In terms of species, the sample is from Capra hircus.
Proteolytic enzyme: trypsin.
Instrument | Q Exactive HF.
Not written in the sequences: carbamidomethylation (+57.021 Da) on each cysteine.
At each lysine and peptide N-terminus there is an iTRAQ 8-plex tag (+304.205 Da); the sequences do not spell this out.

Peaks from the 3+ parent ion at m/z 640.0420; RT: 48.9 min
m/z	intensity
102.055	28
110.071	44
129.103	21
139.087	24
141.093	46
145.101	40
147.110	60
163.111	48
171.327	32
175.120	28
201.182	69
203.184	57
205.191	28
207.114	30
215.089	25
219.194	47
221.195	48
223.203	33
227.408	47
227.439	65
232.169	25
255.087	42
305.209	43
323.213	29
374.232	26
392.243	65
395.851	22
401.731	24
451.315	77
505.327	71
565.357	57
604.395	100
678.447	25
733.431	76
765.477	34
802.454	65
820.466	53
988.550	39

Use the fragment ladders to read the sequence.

The 3+ precursor ion, m/z 640.0420, has neutral mass 1917.104 Da.

Start at 19.018 (water plus a proton) and follow the y series from the C-terminus:
y1 451.315: +432.297 = K(+304.21)
y2 565.357: +114.042 = N
y3 678.447: +113.090 = L/I
y4 765.477: +87.030 = S
Going from the last y ion to the whole peptide (MH+): 1152.63 = residues not identified by this step

Start at 1.007 (a proton) and follow the b series from the N-terminus:
b1 392.243: +391.236 = S with the terminal +304.21
b2 505.327: +113.084 = L/I
b3 604.395: +99.068 = V
b4 733.431: +129.036 = E
b5 820.466: +87.035 = S

Across the two ladders, b 820.466 to the complement of y 765.477: 333.18 = residues not identified by this step

Putting the steps together: SLVES[333.18]SLNK. This is not a full sequence. Each L may be isoleucine.

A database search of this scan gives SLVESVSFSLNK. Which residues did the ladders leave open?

The gap of 333.18 is VSF, calculated 333.169.
The peptide's calculated mass is 1917.103 Da.

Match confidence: very strong, 99%
Interpreted peaks:
* 451.315 = y1 +K
* 565.357 = y2 +N
* 678.447 = y3 +L
* 765.477 = y4 +S
* 392.243 = b1 +S
* 505.327 = b2 +L
* 604.395 = b3 +V
* 733.431 = b4 +E
* 820.466 = b5 +S
* 374.232 = y4-18(2+)
* 802.454 = b5-18
* 988.550 = b7-18
* 102.055 = immonium E
* 305.209 = tag ion